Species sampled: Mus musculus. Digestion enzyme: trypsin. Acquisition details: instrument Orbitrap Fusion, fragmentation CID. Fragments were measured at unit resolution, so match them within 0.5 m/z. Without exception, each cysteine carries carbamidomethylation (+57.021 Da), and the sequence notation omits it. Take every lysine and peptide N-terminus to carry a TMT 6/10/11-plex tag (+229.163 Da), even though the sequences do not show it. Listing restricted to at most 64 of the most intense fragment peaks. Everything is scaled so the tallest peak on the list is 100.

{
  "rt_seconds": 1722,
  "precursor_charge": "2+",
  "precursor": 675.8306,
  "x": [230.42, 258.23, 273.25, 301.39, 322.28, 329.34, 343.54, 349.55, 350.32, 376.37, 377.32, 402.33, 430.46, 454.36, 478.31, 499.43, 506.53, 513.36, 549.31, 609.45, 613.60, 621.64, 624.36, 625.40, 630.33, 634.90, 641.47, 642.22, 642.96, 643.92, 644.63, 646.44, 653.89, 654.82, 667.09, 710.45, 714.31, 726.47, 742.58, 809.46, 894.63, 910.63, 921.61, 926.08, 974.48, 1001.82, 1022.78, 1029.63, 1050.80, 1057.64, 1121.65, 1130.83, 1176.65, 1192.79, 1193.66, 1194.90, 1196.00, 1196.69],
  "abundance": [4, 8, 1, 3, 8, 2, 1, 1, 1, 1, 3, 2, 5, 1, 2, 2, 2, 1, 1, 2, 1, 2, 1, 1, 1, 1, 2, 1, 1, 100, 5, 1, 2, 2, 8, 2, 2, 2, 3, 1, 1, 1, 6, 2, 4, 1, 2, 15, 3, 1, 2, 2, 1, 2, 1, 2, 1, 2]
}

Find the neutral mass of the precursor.
1349.647 Da, i.e. (m/z − 1.00728) × 2.

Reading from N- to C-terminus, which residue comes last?
It is arginine (R).

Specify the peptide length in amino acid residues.
The peptide has 9 residues.

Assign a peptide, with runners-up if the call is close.
FTYTGTEM(ox)R (99%)

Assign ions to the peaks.
322.28 = y2, 377.32 = b1, 478.31 = b2, 609.45 = y5, 667.09 = parent-H2O++, 742.58 = b4, 974.48 = y8, 1029.63 = b7